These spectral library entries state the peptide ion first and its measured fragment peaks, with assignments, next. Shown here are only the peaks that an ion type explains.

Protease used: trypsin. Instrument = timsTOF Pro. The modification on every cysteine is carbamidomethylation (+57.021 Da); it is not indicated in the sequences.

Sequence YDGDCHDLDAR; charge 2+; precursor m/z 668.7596
<pre>
> moz:529.7116 i:100 ann:y9++
> moz:1091.3602 i:97 ann:b9
> moz:589.2865 i:72 ann:y5
> moz:726.3414 i:67 ann:y6
> moz:886.3751 i:53 ann:y7
> moz:246.1528 i:47 ann:y2
> moz:748.2263 i:39 ann:b6
> moz:481.1975 i:36 ann:internal-HDLD
> moz:587.2252 i:32 ann:y10++
> moz:660.2529 i:28 ann:p-NH3++
> moz:1058.4247 i:27 ann:y9
> moz:863.2580 i:23 ann:b7
> moz:720.2310 i:18 ann:a6
> moz:1162.3877 i:14 ann:b10
> moz:1173.4459 i:14 ann:y10
> moz:474.2701 i:13 ann:y4
> moz:492.1949 i:11 ann:y8-H2O++
> moz:363.6752 i:11 ann:y6++
> moz:1001.4029 i:11 ann:y8
> moz:659.7529 i:10 ann:p-H2O++
> moz:578.2248 i:10 ann:y10-H2O++
</pre>
Reliability: 0.99